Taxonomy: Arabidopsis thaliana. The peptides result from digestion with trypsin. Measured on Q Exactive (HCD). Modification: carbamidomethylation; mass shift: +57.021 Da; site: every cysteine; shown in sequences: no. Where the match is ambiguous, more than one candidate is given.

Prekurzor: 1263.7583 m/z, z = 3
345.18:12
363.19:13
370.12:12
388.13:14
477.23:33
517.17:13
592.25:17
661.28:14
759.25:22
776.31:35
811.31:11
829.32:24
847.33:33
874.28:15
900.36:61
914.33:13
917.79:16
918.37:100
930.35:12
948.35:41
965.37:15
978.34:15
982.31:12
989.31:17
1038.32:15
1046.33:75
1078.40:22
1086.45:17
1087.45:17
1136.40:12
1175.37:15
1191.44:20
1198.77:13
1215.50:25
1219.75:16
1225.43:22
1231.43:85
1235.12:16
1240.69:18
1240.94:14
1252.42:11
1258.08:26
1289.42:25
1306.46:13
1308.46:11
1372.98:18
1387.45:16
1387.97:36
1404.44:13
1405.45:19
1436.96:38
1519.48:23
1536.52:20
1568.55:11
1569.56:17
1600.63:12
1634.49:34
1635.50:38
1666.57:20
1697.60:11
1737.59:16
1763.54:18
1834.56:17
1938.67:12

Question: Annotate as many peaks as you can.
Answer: 363.19 = y3 +ESK, 477.23 = y4 +N, 592.25 = y5 +D, 759.25 = y6 +S[+79.9663], 874.28 = y7 +D, 989.31 = y8 +D, 1046.33 = y9 +G, 1175.37 = y10 +E, 1289.42 = y11 +N, 1404.44 = y12 +D, 1519.48 = y13 +D, 1634.49 = y14 +D, 1763.54 = y15 +E, 1834.56 = y16 +A, 917.79 = y16²⁺, 982.31 = y17²⁺ +E, 388.13 = b3 +EEE, 517.17 = b4 +E, 847.33 = b7 +SKD, 918.37 = b8 +A, 1086.45 = b10 +PA, 1215.50 = b11 +E, 1568.55 = b14 +S[+79.9663]DA, 1697.60 = b15 +E, 978.34 = b17²⁺ +EE, 1078.40 = b19²⁺ +AE, 345.18 = y3-H2O, 661.28 = y6-H3PO4, 776.31 = y7-H3PO4, 948.35 = y9-H3PO4, 1191.44 = y11-H3PO4, 1306.46 = y12-H3PO4, 1536.52 = y14-H3PO4, 1038.32 = y18-NH3²⁺, 1387.45 = y25-H3PO4²⁺, 370.12 = b3-H2O, 829.32 = b7-H2O, 900.36 = b8-H2O, 1938.67 = b17-NH3, 1258.08 = prec-NH3³⁺, 1087.45 = b10+i, 1405.45 = y12+i, 1569.56 = b14+i, 1635.50 = y14+i

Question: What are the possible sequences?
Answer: EEEESKDAPAES[+79.9663]DAEEEAEDDDNEGDDS[+79.9663]DNESK (near certain)

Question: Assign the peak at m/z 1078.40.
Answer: m/z 1078.40, ion b19²⁺, the first 19 residues (EEEESKDAPAESDAEEEAE), charge 2+.

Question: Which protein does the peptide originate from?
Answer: Calreticulin-1 (CRT1, O04151), residues 370 to 402; it is shared, with other genes numbering 4.

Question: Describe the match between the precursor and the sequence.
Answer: Calculated m/z: 1263.7586; error: -0.2 ppm.

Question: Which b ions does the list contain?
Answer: b3, b4, b7, b8, b10, b11, b14, b15, b17 and b19.